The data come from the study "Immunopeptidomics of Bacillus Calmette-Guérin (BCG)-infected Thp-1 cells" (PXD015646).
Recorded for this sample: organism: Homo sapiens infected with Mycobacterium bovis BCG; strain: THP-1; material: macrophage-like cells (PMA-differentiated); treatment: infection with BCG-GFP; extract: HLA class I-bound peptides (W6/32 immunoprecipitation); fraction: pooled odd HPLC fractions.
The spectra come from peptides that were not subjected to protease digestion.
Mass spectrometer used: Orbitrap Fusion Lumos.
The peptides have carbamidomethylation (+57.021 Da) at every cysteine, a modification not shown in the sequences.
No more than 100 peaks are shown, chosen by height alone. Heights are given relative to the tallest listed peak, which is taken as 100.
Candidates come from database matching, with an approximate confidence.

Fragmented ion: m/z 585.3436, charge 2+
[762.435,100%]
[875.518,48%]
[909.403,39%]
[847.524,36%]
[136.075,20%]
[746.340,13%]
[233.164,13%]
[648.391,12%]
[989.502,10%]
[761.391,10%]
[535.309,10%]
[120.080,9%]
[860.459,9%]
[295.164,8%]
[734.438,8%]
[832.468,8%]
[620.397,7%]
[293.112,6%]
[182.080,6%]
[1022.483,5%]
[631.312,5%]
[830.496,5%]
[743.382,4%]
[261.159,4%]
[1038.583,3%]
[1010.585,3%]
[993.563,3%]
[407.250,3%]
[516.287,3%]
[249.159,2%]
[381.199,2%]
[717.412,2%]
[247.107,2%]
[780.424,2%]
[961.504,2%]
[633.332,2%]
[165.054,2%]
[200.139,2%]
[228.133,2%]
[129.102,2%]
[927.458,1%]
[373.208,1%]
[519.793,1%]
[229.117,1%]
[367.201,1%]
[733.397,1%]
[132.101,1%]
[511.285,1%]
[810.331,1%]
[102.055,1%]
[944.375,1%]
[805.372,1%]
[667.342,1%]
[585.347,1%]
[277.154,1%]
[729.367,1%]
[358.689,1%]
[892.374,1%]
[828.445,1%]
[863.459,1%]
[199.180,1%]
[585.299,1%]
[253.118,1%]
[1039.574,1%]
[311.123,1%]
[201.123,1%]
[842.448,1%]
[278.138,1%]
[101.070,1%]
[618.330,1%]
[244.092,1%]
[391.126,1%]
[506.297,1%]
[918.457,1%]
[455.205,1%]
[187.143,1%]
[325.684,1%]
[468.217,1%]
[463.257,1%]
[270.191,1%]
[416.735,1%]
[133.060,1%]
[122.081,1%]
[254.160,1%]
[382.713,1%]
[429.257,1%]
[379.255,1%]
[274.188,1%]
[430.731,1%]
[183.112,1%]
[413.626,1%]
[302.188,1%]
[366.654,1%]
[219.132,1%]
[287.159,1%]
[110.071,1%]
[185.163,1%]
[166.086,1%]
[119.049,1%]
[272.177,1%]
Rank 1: RLHQINIYL, probability 99%
Calculated monoisotopic mass: 1168.6717 Da
Precursor error: +0.8 ppm
Bond coverage: 7 of 8
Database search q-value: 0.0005
Source protein: Polypeptide N-acetylgalactosaminyltransferase 12 (GALNT12, Q8IXK2)
Protein positions: 99-107
Precursor neutral mass: 1168.673 Da
Order not fixed by the main ion series: R1-L2
Explained peaks: [(101.070, "imm Q"), (110.071, "imm H"), (132.101, "y1"), (136.075, "imm Y"), (200.139, "int(IN-CO)"), (228.133, "int(IN)"), (270.191, "b2"), (277.154, "y2-H2O"), (295.164, "y2"), (373.208, "b6-NH3^2"), (379.255, "a3"), (407.250, "b3"), (429.257, "b7-H2O^2"), (511.285, "b8-NH3^2"), (519.793, "b8^2"), (535.309, "b4"), (620.397, "a5"), (648.391, "b5"), (734.438, "a6"), (762.435, "b6"), (847.524, "a7"), (875.518, "b7"), (1010.585, "a8"), (1038.583, "b8")]
Probably mixed in: FLYDDNQRV (2+), giving b2 261.159, y2 274.188, y4 516.287, y5 631.312, y6 746.340, y7 909.403, y8 1022.483